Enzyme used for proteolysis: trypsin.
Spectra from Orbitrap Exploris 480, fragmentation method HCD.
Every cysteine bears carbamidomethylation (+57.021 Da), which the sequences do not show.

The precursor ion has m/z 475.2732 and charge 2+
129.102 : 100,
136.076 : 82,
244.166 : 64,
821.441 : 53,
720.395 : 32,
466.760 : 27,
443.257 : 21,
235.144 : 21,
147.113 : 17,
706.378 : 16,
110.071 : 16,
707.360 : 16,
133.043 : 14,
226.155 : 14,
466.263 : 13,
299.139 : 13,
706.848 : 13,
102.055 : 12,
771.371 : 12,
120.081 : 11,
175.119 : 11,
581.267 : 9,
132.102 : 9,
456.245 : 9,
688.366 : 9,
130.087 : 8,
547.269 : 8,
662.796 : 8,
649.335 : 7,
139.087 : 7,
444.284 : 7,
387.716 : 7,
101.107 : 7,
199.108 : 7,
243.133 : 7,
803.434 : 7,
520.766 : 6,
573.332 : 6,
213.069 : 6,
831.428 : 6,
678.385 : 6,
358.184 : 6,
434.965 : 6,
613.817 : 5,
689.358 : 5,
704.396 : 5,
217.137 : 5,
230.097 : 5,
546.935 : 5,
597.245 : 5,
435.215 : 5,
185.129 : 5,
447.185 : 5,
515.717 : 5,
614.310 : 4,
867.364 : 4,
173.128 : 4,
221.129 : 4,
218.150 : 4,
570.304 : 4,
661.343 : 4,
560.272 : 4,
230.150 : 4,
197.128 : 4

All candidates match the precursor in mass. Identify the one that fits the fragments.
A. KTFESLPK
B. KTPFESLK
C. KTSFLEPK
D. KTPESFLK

A. How many b and y ions does each candidate match? 9 for A, 5 for B, 7 for C and 6 for D.

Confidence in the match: firm
Peak annotations: 147.113: y(1) +K, 244.166: y(2) +P, 444.284: y(4) +SL, 573.332: y(5) +E, 720.395: y(6) +F, 821.441: y(7) +T, 230.150: b(2) +KT, 706.378: b(6), 803.434: b(7) +P, 129.102: y(1)-18, 130.087: y(1)-17, 226.155: y(2)-18, 688.366: b(6)-18, 689.358: b(6)-17, 101.107: a(1), 678.385: a(6), 466.263: precursor-18^2, 466.760: precursor-17^2, 102.055: E immonium, 120.081: F immonium